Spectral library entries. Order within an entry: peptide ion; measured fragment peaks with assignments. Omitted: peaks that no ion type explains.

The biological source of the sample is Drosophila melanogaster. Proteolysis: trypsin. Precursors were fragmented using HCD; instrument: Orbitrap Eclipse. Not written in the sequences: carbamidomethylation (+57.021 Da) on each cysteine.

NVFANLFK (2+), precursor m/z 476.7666
120.081:385 immonium F
129.102:105 y1-H2O
130.086:48 y1-NH3
147.113:90 y1
186.124:1000 a2
214.119:144 b2
219.113:45 FA internal
294.182:184 y2
299.172:60 ANL internal
333.156:253 FAN internal
407.265:81 y3
446.240:124 FANL internal
521.307:97 y4
592.345:234 y5
739.413:624 y6
Conf.: near certain, 99%